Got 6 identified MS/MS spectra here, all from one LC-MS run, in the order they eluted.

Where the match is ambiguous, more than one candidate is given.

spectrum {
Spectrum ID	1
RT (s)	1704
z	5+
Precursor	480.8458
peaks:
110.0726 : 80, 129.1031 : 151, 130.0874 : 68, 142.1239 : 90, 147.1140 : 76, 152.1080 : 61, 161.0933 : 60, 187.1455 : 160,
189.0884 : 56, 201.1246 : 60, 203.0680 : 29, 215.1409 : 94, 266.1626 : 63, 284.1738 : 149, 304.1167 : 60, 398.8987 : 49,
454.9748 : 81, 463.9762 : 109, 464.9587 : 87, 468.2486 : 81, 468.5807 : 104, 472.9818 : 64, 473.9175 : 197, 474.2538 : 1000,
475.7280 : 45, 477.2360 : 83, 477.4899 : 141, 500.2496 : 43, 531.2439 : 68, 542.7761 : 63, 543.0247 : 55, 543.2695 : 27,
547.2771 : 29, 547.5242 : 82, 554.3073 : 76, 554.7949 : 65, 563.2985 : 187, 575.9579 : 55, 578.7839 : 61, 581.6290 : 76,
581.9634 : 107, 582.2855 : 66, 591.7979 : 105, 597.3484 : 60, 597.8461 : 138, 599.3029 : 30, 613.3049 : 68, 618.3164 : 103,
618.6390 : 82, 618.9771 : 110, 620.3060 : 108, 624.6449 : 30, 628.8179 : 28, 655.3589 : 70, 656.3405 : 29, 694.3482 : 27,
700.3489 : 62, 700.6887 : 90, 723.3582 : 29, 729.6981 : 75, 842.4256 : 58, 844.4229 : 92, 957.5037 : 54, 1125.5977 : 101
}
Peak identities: 147.1140 y1 +K, 284.1738 y2 +H, 500.2496 y4 +TD, 844.4229 y7 +SEK, 957.5037 y8 +I, 1125.5977 y10 +PA, 563.2985 y10^2, 581.6290 y16^3, 700.3489 y19^3 +DIQ, 215.1409 b2 +LT, 129.1031 y1-H2O, 130.0874 y1-NH3, 266.1626 y2-H2O, 554.7949 y10-NH3^2, 187.1455 a2, 304.1167 internal TSD, 110.0726 imm(H), 581.9634 y16^3 13C, 700.6887 y19^3 13C
Ranked matches: {"LTSDIQGHASHQPAISEKTDHK": "90%"}
Mass error: +4.0 ppm
Protein's organism: Homo sapiens
Measured neutral mass: 2399.193 Da

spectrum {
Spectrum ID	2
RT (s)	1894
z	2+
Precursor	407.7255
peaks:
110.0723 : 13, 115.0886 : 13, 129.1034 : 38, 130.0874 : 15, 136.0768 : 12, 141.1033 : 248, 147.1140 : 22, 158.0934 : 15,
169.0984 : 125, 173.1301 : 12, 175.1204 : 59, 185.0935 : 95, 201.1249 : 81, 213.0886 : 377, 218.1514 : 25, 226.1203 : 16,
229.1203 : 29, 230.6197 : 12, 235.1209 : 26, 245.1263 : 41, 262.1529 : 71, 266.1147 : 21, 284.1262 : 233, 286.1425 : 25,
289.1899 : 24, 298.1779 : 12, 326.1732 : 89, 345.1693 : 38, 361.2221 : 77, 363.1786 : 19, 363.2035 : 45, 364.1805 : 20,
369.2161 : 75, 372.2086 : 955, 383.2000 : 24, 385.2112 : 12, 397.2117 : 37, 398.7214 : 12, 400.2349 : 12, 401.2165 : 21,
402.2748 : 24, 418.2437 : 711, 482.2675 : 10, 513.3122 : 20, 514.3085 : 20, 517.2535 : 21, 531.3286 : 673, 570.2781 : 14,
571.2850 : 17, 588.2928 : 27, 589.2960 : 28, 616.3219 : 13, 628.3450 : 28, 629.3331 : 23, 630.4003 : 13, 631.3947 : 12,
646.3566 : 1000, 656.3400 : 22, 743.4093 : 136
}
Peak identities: 175.1204 y1 +R, 262.1529 y2 +S, 361.2221 y3 +V, 418.2437 y4 +G, 531.3286 y5 +L, 646.3566 y6 +D, 743.4093 y7 +P, 372.2086 y7^2, 169.0984 b2 +AP, 284.1262 b3 +D, 397.2117 b4 +L, 158.0934 y1-NH3, 245.1263 y2-NH3, 400.2349 y4-H2O, 401.2165 y4-NH3, 628.3450 y6-H2O, 629.3331 y6-NH3, 363.2035 y7-H2O^2, 266.1147 b3-H2O, 141.1033 a2, 369.2161 a4, 398.7214 p-H2O^2, 185.0935 internal PD-CO, 201.1249 internal DL-CO, 213.0886 internal PD, 229.1203 internal DL, 286.1425 internal DLG, 326.1732 internal PDL, 385.2112 internal DLGV, 482.2675 internal PDLGV
Ranked matches: {"APDLGVSR": "99%"}
Mass error: +2.4 ppm
Protein's organism: Homo sapiens
Measured neutral mass: 813.436 Da

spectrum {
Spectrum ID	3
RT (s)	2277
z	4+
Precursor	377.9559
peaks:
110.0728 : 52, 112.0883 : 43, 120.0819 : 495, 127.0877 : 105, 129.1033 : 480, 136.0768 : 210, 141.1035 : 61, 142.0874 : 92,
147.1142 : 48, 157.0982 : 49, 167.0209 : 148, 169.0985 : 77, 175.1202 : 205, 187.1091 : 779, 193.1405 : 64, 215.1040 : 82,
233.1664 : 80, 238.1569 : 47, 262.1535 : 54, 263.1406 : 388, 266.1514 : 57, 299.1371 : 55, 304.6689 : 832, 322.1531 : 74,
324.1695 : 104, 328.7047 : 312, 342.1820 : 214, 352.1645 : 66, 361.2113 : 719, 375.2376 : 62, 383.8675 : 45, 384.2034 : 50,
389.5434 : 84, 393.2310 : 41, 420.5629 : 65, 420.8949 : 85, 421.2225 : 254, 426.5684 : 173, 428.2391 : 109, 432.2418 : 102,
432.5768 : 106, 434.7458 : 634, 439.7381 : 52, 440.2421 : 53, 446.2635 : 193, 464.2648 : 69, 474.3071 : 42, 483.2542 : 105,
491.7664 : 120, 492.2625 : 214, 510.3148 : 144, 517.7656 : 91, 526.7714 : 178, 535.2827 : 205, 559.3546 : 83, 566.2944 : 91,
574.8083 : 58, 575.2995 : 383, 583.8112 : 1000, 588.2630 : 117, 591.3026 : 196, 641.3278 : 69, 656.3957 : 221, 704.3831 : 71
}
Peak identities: 175.1202 y1 +R, 304.6689 y4^2 +YNR, 361.2113 y5^2 +L, 434.7458 y6^2 +F, 491.7664 y7^2 +N, 535.2827 y8^2 +S, 583.8112 y9^2 +P, 389.5434 y9^3, 432.2418 y10^3 +K, 215.1040 b2 +DV, 641.3278 b6, 428.2391 y3-NH3, 591.3026 y4-NH3, 704.3831 y5-NH3, 483.2542 y7-NH3^2, 526.7714 y8-NH3^2, 574.8083 y9-H2O^2, 575.2995 y9-NH3^2, 187.1091 a2, 299.1371 internal PSN, 112.0883 imm(R-NH3), 120.0819 imm(F), 136.0768 imm(Y), 432.5768 y10^3 13C
Ranked matches: {"DVKPSNFLYNRR": "99%"}
Mass error: +3.3 ppm
Protein's organism: Homo sapiens
Measured neutral mass: 1507.794 Da

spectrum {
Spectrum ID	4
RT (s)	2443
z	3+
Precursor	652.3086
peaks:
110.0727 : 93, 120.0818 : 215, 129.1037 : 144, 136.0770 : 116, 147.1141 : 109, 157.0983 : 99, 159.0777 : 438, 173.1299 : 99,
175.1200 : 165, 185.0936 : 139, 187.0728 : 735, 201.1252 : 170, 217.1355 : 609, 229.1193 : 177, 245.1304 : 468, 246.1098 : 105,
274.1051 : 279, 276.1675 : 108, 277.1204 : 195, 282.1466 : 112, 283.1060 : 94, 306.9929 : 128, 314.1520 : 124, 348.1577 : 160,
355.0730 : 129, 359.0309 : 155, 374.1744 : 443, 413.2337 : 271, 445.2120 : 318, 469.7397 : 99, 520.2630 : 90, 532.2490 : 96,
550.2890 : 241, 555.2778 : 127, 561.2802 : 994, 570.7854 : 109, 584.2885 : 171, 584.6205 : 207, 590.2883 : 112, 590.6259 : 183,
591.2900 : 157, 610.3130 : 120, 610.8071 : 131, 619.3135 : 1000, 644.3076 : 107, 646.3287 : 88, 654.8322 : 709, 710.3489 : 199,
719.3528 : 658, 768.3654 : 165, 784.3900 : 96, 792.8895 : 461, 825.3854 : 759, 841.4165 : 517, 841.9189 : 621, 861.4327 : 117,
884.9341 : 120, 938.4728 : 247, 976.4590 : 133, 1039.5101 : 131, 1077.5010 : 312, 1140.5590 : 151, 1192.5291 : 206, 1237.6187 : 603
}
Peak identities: 175.1200 y1 +R, 276.1675 y2 +T, 413.2337 y3 +H, 550.2890 y4 +H, 768.3654 y6 +SM, 825.3854 y7 +G, 938.4728 y8 +L, 469.7397 y8^2, 1039.5101 y9 +T, 520.2630 y9^2, 1140.5590 y10 +T, 570.7854 y10^2, 1237.6187 y11 +P, 619.3135 y11^2, 654.8322 y12^2 +A, 719.3528 y13^2 +E, 792.8895 y14^2 +F, 841.4165 y15^2 +P, 561.2802 y15^3, 884.9341 y16^2 +S, 590.2883 y16^3, 187.0728 b2 +DA, 274.1051 b3 +S, 610.3130 y11-H2O^2, 610.8071 y11-NH3^2, 710.3489 y13-H2O^2, 159.0777 a2, 246.1098 a3, 157.0983 internal SP-CO, 185.0936 internal SP, 217.1355 internal PF-CO, 245.1304 internal PF, 277.1204 internal FE, 348.1577 internal FEA, 374.1744 internal PFE, 445.2120 internal PFEA, 110.0727 imm(H), 120.0818 imm(F), 590.6259 y16^3 13C, 841.9189 y15^2 13C
Ranked matches: {"DASPFEAPTTLGSMHHTR": "99%"}
Mass error: +1.9 ppm
Protein's organism: Homo sapiens
Measured neutral mass: 1953.904 Da

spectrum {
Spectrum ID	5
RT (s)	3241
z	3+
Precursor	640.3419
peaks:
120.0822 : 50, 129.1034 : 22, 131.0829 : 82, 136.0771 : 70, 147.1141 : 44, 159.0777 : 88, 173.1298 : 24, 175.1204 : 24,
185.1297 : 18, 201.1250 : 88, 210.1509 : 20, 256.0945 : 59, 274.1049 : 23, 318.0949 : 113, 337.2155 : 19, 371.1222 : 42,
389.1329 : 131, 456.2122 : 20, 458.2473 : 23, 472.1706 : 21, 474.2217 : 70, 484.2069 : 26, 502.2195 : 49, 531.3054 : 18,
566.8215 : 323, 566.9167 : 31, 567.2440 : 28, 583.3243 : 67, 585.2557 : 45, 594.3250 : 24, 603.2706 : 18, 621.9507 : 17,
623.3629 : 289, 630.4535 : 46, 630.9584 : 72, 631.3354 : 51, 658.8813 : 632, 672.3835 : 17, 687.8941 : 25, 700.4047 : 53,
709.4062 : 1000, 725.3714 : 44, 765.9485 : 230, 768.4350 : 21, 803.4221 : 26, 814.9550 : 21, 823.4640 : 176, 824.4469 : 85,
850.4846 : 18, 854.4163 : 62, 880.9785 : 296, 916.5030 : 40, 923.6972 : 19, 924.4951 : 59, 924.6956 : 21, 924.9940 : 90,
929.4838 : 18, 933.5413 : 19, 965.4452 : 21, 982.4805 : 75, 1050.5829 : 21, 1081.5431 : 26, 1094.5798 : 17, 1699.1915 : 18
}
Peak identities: 175.1204 y1 +R, 933.5413 y8, 531.3054 y9^2 +Q, 566.8215 y10^2 +A, 623.3629 y11^2 +L, 658.8813 y12^2 +A, 709.4062 y13^2 +T, 765.9485 y14^2 +L, 823.4640 y15^2 +D, 880.9785 y16^2 +D, 924.4951 y17^2 +S, 159.0777 b2 +AS, 274.1049 b3 +D, 389.1329 b4 +D, 502.2195 b5 +L, 603.2706 b6 +T, 458.2473 y4-NH3, 672.3835 y6-NH3, 803.4221 y7-NH3, 916.5030 y8-NH3, 700.4047 y13-H2O^2, 814.9550 y15-NH3^2, 256.0945 b3-H2O, 371.1222 b4-H2O, 484.2069 b5-H2O, 585.2557 b6-H2O, 131.0829 a2, 474.2217 a5, 185.1297 internal AL, 318.0949 internal SDD, 924.9940 y17^2 13C
Ranked matches: {"ASDDLTALAQIMTIRGSR": "99%"}
Mass error: +5.0 ppm
Protein's organism: Homo sapiens
Measured neutral mass: 1918.004 Da

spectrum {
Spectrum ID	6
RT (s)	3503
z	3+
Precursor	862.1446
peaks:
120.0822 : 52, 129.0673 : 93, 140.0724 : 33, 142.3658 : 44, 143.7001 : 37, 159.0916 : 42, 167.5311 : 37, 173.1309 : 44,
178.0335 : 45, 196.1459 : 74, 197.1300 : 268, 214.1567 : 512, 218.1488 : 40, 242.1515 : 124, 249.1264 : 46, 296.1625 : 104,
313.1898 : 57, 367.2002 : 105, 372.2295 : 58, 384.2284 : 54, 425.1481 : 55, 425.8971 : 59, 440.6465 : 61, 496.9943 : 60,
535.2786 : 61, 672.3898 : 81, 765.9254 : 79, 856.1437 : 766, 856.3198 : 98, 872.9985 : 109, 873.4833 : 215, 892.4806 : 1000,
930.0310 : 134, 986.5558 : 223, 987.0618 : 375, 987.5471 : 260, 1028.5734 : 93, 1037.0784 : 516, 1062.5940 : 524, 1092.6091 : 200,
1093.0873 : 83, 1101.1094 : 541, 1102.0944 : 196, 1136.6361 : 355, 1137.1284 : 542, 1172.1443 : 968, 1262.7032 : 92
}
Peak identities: 765.9254 y12^2, 872.9985 y14^2 +TL, 986.5558 y16^2 +NL, 1037.0784 y17^2 +T, 1101.1094 y18^2 +Q, 1136.6361 y19^2 +A, 1172.1443 y20^2 +A, 242.1515 b2 +QI, 313.1898 b3 +A, 384.2284 b4 +A, 1028.5734 y17-NH3^2, 1092.6091 y18-NH3^2, 296.1625 b3-NH3, 367.2002 b4-NH3, 214.1567 a2, 856.1437 p-H2O^3, 120.0822 imm(F), 159.0916 imm(W), 987.0618 y16^2 13C, 1137.1284 y19^2 13C
Ranked matches: {"QIAAQTNLTLLQVNNWFINARR": "90%"}
Mass error: +3.3 ppm
Measured neutral mass: 2583.412 Da

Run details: The sample was obtained from Homo sapiens. enzyme=trypsin. Acquired with HCD fragmentation.